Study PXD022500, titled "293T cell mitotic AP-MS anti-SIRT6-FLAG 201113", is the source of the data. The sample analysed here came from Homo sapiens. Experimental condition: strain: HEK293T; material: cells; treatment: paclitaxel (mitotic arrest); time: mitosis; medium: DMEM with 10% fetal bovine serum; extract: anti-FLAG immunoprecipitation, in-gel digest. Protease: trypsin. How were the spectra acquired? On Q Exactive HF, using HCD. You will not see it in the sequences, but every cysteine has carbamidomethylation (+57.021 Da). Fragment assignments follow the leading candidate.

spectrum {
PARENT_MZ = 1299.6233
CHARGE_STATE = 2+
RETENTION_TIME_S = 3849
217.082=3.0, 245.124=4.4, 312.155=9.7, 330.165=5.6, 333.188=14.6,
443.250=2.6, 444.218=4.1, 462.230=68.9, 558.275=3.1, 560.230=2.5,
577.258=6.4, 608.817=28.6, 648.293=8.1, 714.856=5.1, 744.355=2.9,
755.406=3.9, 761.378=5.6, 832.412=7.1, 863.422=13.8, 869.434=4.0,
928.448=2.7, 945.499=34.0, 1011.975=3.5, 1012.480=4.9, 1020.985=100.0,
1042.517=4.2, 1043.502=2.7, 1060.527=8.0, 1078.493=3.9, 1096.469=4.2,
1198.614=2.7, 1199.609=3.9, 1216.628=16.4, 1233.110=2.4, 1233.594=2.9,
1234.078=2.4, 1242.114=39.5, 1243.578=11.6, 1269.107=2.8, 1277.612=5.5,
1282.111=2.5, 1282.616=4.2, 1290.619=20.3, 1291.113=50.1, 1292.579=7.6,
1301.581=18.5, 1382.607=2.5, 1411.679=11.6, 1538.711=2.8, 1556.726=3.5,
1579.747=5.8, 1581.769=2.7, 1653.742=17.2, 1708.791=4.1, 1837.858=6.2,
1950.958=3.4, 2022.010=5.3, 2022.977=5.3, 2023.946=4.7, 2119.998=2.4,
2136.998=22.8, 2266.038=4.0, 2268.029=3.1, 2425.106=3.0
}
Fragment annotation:
333.188 → y3 +ASR
462.230 → y4 +E
577.258 → y5 +D
648.293 → y6 +A
761.378 → y7 +L
832.412 → y8 +A
945.499 → y9 +L
1060.527 → y10 +D
1216.628 → y11 +R
608.817 → y11++
714.856 → y13++ +PD
863.422 → y16++ +D[Dehydrated]SL
1020.985 → y18++ +WE
1078.493 → y19++ +D
1242.114 → y22++ +TIL
217.082 → b2 +DT
330.165 → b3 +I
443.250 → b4 +L
558.275 → b5 +D
744.355 → b6 +W
1382.607 → b12
1538.711 → b13 +R
1653.742 → b14 +D
1837.858 → b16 +LA
1950.958 → b17 +L
2136.998 → b19 +AD
2266.038 → b20 +E
245.124 → y2-NH3
444.218 → y4-H2O
560.230 → y5-NH3
1042.517 → y10-H2O
1043.502 → y10-NH3
1198.614 → y11-H2O
1199.609 → y11-NH3
1411.679 → y13-NH3
2023.946 → y18-NH3
1011.975 → y18-H2O++
1012.480 → y18-NH3++
1233.110 → y22-H2O++
1233.594 → y22-NH3++
312.155 → b3-H2O
1290.619 → p-H2O++
1291.113 → p-NH3++
Top candidate: DTILDWED[Dehydrated]SLPDRDLALADEASR
Confidence in the match: fair, 70%
Alternatives: DTILDWEDS[Dehydrated]LPDRDLALADEASR, speculative, 15%
Localization is not certain.